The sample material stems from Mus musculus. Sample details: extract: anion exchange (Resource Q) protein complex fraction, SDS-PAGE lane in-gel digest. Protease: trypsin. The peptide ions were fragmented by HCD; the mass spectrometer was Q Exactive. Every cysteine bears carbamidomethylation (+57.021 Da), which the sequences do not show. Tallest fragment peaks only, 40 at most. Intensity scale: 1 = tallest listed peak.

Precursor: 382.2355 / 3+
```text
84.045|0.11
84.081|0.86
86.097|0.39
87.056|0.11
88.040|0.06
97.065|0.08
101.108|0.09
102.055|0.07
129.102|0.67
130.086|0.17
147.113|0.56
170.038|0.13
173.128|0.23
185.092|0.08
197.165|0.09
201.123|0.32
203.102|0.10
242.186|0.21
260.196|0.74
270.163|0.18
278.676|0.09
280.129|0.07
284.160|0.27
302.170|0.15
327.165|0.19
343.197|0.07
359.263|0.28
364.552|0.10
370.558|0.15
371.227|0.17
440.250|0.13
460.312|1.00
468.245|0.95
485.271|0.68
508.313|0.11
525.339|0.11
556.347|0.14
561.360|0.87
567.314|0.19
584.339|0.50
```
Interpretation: KIENVTTVLK
Posterior probability: 99%
Chemical formula: C51H93N13O16
Precursor error: -1.4 ppm
Backbone bonds with an ion: 8 of 9
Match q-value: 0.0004
Precursor neutral mass: 1143.685 Da
Order not fixed by the main ion series: K1-I2
Peak labels:
84.05: imm E-H2O
84.08: imm K-NH3
86.10: imm L/I
87.06: imm N
101.11: a1
102.06: imm E
129.10: y1-H2O
130.09: y1-NH3
147.11: y1
173.13: int. VT-CO
185.09: int. TT-H2O
201.12: int. VT
203.10: int. TT
242.19: b2
260.20: y2
284.16: b5-NH3^2
302.17: int. VTT
343.20: b6^2
359.26: y3
371.23: b3
460.31: y4
468.25: b4-NH3
485.27: b4
556.35: a5
561.36: y5
567.31: b5-NH3
584.34: b5